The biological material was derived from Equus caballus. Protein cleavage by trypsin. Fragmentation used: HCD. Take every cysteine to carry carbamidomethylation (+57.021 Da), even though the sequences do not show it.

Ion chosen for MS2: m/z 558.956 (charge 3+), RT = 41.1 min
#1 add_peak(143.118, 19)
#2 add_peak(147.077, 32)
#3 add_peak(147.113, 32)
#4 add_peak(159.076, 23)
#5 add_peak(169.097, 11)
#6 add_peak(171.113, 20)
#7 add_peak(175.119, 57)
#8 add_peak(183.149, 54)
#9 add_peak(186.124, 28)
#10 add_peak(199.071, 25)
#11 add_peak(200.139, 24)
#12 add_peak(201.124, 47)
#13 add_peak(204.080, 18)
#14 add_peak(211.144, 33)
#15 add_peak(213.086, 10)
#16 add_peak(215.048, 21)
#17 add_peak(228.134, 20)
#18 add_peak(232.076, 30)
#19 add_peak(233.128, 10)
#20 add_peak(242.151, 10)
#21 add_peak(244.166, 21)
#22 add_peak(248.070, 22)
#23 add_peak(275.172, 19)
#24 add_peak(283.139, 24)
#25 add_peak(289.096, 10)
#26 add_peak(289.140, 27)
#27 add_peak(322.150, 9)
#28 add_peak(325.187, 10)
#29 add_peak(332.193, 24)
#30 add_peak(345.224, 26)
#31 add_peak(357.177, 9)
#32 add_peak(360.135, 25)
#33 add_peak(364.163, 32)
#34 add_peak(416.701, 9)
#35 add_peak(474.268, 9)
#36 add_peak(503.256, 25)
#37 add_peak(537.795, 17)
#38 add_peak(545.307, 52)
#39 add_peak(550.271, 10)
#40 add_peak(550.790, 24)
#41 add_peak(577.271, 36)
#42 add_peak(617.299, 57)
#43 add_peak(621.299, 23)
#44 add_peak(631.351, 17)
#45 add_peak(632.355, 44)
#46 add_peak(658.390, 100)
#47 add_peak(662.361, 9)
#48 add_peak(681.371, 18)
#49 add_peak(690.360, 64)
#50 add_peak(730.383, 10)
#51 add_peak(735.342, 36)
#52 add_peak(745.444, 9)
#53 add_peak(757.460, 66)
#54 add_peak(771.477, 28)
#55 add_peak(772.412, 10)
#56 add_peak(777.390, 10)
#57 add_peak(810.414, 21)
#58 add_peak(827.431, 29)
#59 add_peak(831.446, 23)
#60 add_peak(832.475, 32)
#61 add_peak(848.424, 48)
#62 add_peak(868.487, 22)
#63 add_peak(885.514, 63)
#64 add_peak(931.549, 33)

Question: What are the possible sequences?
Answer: ASPEHVNLPINGNGKQ
How sure: 0.99
Not ruled out: n/a

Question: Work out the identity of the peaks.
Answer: y1 at 147.077, y2 at 275.172, y3 at 332.193, y5 at 503.256, y6 at 617.299, y7 at 730.383, y8 at 827.431, b2 at 159.076, b6 at 621.299, b7 at 735.342, b8 at 848.424, y8-NH3 at 810.414, a3 at 228.134, NLP internal at 325.187, PEH internal at 364.163, PEHVN internal at 577.271, PEHVNL internal at 690.360

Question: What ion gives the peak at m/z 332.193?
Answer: The identity of the m/z 332.193 peak is y3: the last 3 residues (GKQ), charge 1+.

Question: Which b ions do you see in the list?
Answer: b2, b6, b7 and b8.

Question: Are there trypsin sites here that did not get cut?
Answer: It contains 1, located after K15.